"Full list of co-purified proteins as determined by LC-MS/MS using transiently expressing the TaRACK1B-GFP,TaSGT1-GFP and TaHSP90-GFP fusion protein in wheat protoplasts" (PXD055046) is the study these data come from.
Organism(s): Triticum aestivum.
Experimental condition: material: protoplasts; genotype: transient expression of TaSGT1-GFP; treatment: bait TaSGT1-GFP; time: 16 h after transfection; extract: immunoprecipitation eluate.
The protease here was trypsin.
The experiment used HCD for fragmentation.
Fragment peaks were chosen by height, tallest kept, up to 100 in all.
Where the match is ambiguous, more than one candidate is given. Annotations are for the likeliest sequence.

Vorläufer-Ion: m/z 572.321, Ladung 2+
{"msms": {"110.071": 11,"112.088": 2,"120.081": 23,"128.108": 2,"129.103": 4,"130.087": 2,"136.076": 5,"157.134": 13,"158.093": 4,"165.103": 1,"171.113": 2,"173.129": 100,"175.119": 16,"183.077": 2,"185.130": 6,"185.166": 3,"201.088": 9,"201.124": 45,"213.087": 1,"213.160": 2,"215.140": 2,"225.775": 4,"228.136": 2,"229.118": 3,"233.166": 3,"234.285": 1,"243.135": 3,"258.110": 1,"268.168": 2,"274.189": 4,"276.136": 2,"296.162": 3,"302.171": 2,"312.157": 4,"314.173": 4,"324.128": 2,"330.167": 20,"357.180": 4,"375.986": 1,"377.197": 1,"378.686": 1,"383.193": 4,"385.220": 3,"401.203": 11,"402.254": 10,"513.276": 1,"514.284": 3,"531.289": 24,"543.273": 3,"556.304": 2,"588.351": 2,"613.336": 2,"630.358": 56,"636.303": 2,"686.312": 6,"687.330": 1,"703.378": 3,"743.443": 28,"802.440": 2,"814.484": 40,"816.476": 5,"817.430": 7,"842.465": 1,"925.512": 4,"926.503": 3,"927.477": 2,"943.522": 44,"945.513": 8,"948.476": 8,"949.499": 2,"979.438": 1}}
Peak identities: a2 173.129, y5 630.358, b2 201.124, y8 943.522, y7 814.484, y6 743.443, y4 531.289, b3 330.167, y1 175.119, int(AI-CO) 157.134, b4 401.203, int(EA) 201.088, int(AI) 185.130, b4-H2O 383.193, y8-H2O 925.512, int(VEQ) 357.180, y2 274.189, b3-H2O 312.157, y1-NH3 158.093, int(LEA) 314.173, int(LE) 243.135, int(IV-CO) 185.166, int(LEA-H2O) 296.162, int(VE) 229.118, y3-NH3 385.220, y8-NH3 926.503, b5 514.284, immonium R-NH3 112.088, int(LE-CO) 215.140, int(EA-H2O) 183.077, int(IV) 213.160, a3 302.171, y5-NH3 613.336, int(QV) 228.136, y4-H2O 513.276, int(EQ) 258.110
Potential peptides:
1) SLEAIVEQVR, probability 0.99
Chemical formula: C49H86N14O17 | Calculated mass: 1142.6295 Da | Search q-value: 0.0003 | Measured neutral mass: 1142.627 Da | Order not shown by the fragments: S1-L2, E7-Q8